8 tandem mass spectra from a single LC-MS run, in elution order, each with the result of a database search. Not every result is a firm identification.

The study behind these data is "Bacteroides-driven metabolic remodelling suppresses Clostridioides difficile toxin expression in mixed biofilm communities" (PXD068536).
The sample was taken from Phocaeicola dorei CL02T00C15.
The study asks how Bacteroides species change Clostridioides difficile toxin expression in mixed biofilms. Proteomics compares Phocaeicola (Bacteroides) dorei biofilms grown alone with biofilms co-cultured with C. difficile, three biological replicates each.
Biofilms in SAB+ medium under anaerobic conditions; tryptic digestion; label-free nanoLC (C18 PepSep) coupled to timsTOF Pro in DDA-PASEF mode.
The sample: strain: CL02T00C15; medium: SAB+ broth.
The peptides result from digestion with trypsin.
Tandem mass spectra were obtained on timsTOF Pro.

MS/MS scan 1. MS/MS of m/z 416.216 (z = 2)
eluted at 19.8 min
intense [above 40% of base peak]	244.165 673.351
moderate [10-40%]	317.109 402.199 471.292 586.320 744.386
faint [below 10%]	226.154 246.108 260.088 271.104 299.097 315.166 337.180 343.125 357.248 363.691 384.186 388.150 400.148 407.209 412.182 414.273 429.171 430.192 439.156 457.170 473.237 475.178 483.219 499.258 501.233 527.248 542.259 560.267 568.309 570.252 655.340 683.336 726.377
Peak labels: y2-H2O at 226.154; y2 at 244.165; parent-H2O(2+) at 407.209; b4 at 473.237; b5-H2O at 570.252
Top hit: LLMDDPK
Match probability: 0.25
Not ruled out: anything else [0.75]
Neutral mass: 830.417 Da

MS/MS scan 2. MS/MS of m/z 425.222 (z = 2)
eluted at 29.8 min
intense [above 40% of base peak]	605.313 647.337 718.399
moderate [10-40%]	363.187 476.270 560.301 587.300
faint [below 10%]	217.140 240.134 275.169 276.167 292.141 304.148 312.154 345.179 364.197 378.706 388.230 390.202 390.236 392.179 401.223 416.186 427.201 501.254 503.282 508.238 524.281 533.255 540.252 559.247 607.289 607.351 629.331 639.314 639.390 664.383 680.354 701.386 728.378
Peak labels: a2 at 217.140; y3-H2O at 345.179; y3 at 363.187; y4 at 476.270; y5-H2O at 587.300; y5 at 605.313; y6 at 718.399
Top hit: MLEISEK
Match probability: 0.90
Modified residues: none
Formula: C36H64N8O13S
Cleavages seen: 4 of 6
Protein's organism: Phocaeicola dorei
Neutral mass: 848.429 Da

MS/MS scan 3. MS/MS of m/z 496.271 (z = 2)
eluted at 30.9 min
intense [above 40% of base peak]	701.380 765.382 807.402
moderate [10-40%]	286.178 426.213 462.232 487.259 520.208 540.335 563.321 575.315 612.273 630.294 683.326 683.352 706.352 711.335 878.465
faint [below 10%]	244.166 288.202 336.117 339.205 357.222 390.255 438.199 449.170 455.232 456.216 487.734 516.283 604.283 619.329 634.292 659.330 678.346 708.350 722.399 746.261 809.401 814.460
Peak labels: b3 at 286.178; y5 at 462.232; parent-H2O(2+) at 487.259; y6 at 575.315; b7-H2O at 683.352; y7 at 706.352; y8 at 807.402
Top hit: AITMLGNSGK
Match probability: 0.70
Not ruled out: anything else [0.30]
Neutral mass: 990.527 Da

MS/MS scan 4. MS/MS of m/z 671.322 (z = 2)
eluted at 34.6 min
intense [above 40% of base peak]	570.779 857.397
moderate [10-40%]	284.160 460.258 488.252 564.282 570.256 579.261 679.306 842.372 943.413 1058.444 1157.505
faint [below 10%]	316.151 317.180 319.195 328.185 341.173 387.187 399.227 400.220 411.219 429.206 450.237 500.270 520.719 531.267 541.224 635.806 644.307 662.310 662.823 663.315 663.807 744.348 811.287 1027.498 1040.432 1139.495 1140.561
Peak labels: internal VDT at 316.151; y3 at 319.195; internal LVD at 328.185; b4 at 399.227; y4 at 450.237; b5 at 500.270; y9-H2O(2+) at 520.719; y5 at 564.282; y10-H2O(2+) at 570.256; y10(2+) at 579.261; y11(2+) at 635.806; parent-H2O(2+) at 662.310; y6 at 679.306; y7 at 842.372; y8 at 943.413; y9-H2O at 1040.432; y9 at 1058.444; y10-H2O at 1139.495; y10 at 1157.505
Top hit: ALVDTYDNMATK
Match probability: 0.99
Modified residues: none
Formula: C57H92N14O21S
Cleavages seen: 9 of 11
Neutral mass: 1340.629 Da

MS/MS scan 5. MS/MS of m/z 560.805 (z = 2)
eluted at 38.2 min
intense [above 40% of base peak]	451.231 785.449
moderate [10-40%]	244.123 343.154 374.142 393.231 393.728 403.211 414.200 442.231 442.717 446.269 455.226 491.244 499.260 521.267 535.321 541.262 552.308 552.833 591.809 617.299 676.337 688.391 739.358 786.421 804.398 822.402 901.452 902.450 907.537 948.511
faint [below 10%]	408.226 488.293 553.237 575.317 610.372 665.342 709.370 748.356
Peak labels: y7(2+) at 393.231; y4 at 446.269; y5 at 575.317; y6 at 688.391; y7 at 785.449; y8 at 948.511
Top hit: TAYPIELGTR
Match probability: 0.90
Modified residues: none
Formula: C50H81N13O16
Cleavages seen: 5 of 9
Neutral mass: 1119.595 Da

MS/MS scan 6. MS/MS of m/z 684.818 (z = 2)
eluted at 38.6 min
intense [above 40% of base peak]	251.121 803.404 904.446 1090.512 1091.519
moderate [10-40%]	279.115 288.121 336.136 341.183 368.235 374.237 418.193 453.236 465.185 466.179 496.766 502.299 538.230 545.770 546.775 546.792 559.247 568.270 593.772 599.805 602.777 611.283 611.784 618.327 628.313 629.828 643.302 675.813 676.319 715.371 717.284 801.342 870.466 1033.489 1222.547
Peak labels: a2 at 251.121; b2 at 279.115; b3 at 336.136; y3 at 374.237; b4 at 465.185; y4 at 502.299; y9(2+) at 545.770; y10-NH3(2+) at 602.777; y10(2+) at 611.283; parent-H2O(2+) at 675.813; parent-H2O(2+) M+1 at 676.319; y6 at 803.404; y7 at 904.446; y8 at 1033.489; y9 at 1090.512; y9 M+1 at 1091.519
Top hit: FMGETWDQVQK
Match probability: 0.99
Modified residues: none
Formula: C61H89N15O19S
Cleavages seen: 7 of 10
Protein's organism: Phocaeicola dorei
Neutral mass: 1367.621 Da

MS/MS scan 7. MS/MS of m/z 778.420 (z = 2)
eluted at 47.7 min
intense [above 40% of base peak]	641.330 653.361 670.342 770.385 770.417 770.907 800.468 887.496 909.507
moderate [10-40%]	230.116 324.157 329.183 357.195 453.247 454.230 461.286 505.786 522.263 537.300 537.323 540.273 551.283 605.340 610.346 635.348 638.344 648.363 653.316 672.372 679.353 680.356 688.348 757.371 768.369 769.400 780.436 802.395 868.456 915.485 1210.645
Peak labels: no assignments
Top hit: no peptide assigned
Neutral mass: 1554.825 Da

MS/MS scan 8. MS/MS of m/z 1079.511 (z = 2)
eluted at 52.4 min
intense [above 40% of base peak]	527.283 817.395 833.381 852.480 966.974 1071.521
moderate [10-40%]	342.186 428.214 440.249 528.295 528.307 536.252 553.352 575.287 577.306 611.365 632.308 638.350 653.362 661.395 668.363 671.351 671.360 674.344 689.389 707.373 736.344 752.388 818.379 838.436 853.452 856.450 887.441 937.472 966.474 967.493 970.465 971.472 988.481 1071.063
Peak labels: y4 at 536.252; a6 at 661.395; b6 at 689.389; y6 at 736.344; y7 at 833.381
Top hit: LVFSEIYMNDLPEAVM(ox)DR
Match probability: 0.45
Not ruled out: LVFSEIYM(ox)NDLPEAVMDR [0.15]; anything else [0.40]
The fragments leave the site open.
Neutral mass: 2157.007 Da